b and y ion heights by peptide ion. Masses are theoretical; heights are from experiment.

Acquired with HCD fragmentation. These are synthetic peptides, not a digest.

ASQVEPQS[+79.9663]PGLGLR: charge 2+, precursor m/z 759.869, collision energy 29
#1 159.076: 2 [b2]
#2 175.119: 8 [y1]
#3 287.135: 34 [b3]
#4 288.203: 4 [y2]
#5 345.224: 16 [y3]
#6 386.203: 27 [b4]
#7 458.309: 4 [y4]
#8 502.750: 25 [y9++]
#9 515.246: 22 [b5]
#10 515.330: 4 [y5]
#11 612.383: 41 [y6]
#12 740.357: 3 [b7]
#13 779.381: 8 [y7]
#14 1004.492: 100 [y9]
#15 1133.535: 13 [y10]
#16 1232.604: 10 [y11]

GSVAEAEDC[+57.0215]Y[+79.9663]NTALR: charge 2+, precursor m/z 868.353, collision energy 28
#1 175.119: 16 [y1]
#2 244.129: 25 [b3]
#3 288.203: 12 [y2]
#4 315.166: 18 [b4]
#5 359.240: 12 [y3]
#6 444.209: 12 [b5]
#7 460.288: 8 [y4]
#8 515.246: 5 [b6]
#9 574.331: 14 [y5]
#10 611.234: 6 [y9++]
#11 644.289: 3 [b7]
#12 646.753: 16 [y10++]
#13 711.274: 9 [y11++]
#14 746.792: 14 [y12++]
#15 817.360: 20 [y6]
#16 977.391: 36 [y7]
#17 1092.418: 76 [y8]
#18 1221.461: 49 [y9]
#19 1292.498: 100 [y10]
#20 1421.540: 32 [y11]
#21 1492.577: 11 [y12]

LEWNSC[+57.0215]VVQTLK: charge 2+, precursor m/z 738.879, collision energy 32
#1 147.113: 18 [y1]
#2 243.134: 52 [b2]
#3 260.197: 16 [y2]
#4 361.245: 34 [y3]
#5 429.213: 9 [b3]
#6 467.755: 2 [y8++]
#7 489.303: 45 [y4]
#8 543.256: 7 [b4]
#9 588.372: 58 [y5]
#10 617.816: 6 [y10++]
#11 630.288: 3 [b5]
#12 687.440: 33 [y6]
#13 847.471: 51 [y7]
#14 889.387: 2 [b7]
#15 934.503: 100 [y8]
#16 988.456: 2 [b8]
#17 1048.546: 93 [y9]
#18 1234.625: 51 [y10]
#19 1363.667: 7 [y11]

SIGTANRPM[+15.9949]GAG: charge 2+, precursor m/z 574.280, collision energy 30
#1 147.076: 1 [y2]
#2 201.123: 31 [b2]
#3 204.098: 3 [y3]
#4 258.145: 8 [b3]
#5 359.193: 3 [b4]
#6 395.187: 2 [y8++]
#7 445.711: 2 [y9++]
#8 448.186: 9 [y5]
#9 474.222: 8 [y10++]
#10 536.764: 2 [b11++]
#11 604.287: 5 [y6]
#12 700.374: 6 [b7]
#13 718.330: 19 [y7]
#14 789.367: 25 [y8]
#15 890.415: 10 [y9]
#16 944.462: 2 [b9]
#17 947.436: 100 [y10]

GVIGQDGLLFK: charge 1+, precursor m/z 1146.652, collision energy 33
#1 147.113: 17 [y1]
#2 157.097: 6 [b2]
#3 270.181: 18 [b3]
#4 294.181: 64 [y2]
#5 327.203: 23 [b4]
#6 407.265: 47 [y3]
#7 455.261: 9 [b5]
#8 520.349: 19 [y4]
#9 570.288: 7 [b6]
#10 577.371: 100 [y5]
#11 627.310: 26 [b7]
#12 692.398: 44 [y6]
#13 740.394: 38 [b8]
#14 820.456: 12 [y7]
#15 853.478: 13 [b9]
#16 877.478: 52 [y8]
#17 990.562: 37 [y9]
#18 1000.546: 8 [b10]

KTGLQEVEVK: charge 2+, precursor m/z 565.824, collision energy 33
#1 147.113: 100 [y1]
#2 230.150: 9 [b2]
#3 246.181: 76 [y2]
#4 375.224: 9 [y3]
#5 400.255: 6 [b4]
#6 501.777: 6 [y9++]
#7 603.335: 15 [y5]
#8 657.357: 15 [b6]
#9 731.393: 15 [y6]
#10 756.425: 9 [b7]
#11 885.468: 45 [b8]
#12 901.499: 42 [y8]
#13 984.536: 24 [b9]
#14 1002.547: 55 [y9]